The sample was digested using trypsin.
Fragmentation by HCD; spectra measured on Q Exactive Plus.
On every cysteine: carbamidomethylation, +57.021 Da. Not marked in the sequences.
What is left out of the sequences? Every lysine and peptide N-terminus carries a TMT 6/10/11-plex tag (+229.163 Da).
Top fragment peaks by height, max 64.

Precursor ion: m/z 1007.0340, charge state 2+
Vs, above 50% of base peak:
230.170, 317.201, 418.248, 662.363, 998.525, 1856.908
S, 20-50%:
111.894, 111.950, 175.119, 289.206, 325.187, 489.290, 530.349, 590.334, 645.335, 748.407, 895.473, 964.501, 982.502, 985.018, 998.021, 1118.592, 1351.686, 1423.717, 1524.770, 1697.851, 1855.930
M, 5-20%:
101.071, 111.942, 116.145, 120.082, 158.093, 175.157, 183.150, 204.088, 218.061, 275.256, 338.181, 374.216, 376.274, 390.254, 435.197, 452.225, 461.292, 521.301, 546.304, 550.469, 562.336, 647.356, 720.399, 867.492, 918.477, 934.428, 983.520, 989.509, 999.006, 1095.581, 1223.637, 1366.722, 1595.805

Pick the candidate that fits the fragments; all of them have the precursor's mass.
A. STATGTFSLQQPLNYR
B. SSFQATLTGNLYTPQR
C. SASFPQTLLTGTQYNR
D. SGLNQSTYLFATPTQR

The answer is A, STATGTFSLQQPLNYR.

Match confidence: 0.99
Labelled peaks: 175.119 (y1 +R), 338.181 (y2 +Y), 452.225 (y3 +N), 662.363 (y5 +PL), 918.477 (y7 +QQ), 1118.592 (y9 +SL), 1366.722 (y11 +TF), 1423.717 (y12 +G), 1524.770 (y13 +T), 1595.805 (y14 +A), 317.201 (b1 +S), 418.248 (b2 +T), 489.290 (b3 +A), 590.334 (b4 +T), 647.356 (b5 +G), 748.407 (b6 +T), 895.473 (b7 +F), 982.502 (b8 +S), 1095.581 (b9 +L), 1223.637 (b10 +Q), 1351.686 (b11 +Q), 158.093 (y1-NH3), 435.197 (y3-NH3), 645.335 (y5-NH3), 964.501 (b8-H2O), 289.206 (a1), 390.254 (a2), 461.292 (a3), 562.336 (a4), 998.021 (p-H2O++), 998.525 (p-NH3++), 325.187 (int(PLN)), 101.071 (Q immonium), 120.082 (F immonium), 230.170 (cleaved tag)